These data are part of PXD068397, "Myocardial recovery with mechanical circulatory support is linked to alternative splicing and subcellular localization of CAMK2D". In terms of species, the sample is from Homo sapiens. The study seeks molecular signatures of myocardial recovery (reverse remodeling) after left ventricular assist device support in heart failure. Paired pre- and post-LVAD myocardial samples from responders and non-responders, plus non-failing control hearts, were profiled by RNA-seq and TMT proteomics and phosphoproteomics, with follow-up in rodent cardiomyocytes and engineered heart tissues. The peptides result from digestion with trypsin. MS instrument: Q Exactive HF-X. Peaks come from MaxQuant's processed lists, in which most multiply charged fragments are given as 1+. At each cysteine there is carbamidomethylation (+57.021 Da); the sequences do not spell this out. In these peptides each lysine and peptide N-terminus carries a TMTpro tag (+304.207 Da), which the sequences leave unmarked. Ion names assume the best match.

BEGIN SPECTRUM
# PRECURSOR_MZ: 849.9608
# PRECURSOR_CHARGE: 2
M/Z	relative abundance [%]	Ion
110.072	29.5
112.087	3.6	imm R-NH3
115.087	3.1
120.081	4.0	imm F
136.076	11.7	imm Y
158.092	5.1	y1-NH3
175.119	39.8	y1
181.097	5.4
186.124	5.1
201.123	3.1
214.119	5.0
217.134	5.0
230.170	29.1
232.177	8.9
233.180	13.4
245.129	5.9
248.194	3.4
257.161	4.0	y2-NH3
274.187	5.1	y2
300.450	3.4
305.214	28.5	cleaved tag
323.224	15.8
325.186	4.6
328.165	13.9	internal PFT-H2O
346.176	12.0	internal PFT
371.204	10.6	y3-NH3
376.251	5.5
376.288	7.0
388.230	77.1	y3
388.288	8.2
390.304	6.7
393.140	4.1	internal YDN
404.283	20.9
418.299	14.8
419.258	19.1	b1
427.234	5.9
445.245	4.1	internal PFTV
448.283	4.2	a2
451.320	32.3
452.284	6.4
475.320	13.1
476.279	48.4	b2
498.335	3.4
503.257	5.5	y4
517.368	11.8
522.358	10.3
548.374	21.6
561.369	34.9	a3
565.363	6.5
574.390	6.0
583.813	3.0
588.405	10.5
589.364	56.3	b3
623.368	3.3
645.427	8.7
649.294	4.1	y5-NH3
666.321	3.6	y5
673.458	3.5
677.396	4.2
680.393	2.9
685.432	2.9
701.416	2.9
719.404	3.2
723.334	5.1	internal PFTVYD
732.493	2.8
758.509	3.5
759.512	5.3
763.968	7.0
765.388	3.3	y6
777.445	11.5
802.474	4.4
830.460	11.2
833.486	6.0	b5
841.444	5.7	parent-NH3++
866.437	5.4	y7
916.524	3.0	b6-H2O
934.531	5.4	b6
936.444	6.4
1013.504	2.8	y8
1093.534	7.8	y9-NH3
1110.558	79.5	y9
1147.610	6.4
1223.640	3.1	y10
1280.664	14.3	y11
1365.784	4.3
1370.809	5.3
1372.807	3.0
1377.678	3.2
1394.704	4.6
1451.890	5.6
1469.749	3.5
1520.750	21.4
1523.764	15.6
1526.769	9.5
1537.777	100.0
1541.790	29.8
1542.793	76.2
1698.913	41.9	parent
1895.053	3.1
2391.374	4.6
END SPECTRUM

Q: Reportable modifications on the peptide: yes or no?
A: None.

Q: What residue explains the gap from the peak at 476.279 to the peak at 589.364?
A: Gap 113.085: leucine or isoleucine (L/I), residue mass 113.084.

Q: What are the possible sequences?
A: NGIPFTVYDNVR - 0.99

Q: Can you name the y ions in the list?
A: y1, y2, y3, y4, y5, y6, y7, y8, y9, y10 and y11.

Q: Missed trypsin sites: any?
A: No missed cleavages.

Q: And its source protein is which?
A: Hydroxyacid-oxoacid transhydrogenase, mitochondrial (ADHFE1, Q8IWW8), residues 100 to 111.